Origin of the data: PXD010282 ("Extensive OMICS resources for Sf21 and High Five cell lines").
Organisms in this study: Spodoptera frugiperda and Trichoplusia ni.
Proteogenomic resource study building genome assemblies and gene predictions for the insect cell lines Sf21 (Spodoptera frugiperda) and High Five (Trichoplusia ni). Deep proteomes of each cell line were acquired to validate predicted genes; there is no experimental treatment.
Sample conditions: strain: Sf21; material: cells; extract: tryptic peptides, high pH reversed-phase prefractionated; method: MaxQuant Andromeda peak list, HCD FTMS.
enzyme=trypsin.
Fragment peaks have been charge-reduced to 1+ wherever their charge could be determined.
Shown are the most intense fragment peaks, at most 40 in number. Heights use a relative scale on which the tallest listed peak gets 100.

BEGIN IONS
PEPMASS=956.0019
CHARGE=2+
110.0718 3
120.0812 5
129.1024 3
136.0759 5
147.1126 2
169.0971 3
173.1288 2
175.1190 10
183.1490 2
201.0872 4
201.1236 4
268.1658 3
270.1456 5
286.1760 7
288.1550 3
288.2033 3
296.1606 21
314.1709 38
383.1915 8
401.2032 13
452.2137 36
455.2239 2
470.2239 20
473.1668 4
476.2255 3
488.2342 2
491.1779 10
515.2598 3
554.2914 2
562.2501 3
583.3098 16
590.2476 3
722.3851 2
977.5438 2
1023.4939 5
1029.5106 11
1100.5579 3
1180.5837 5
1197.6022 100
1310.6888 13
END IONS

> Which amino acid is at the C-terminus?
The residue is arginine (R).

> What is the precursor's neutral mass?
1909.989 Da, the result of (m/z minus 1.00728) times 2.

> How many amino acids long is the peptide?
A total of 17 residues.

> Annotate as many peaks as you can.
175.12	y(1)
476.23	y(3)
1029.51	y(8)
515.26	y(8)++
1100.56	y(9)
1197.60	y(10)
1310.69	y(11)
201.09	b(2)
314.17	b(3)
401.20	b(4)
488.23	b(5)
1180.58	y(10)-NH3
296.16	b(3)-H2O
383.19	b(4)-H2O
470.22	b(5)-H2O
583.31	b(6)-H2O
286.18	a(3)
169.10	internal PA
173.13	internal SL-CO
201.12	internal SL
270.15	internal APT
288.16	internal SLS
455.22	internal PTQQ
554.29	internal PTQQV

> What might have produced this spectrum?
[Acetyl]-ASLSSLLPAPTQQVWDR
How sure: 99%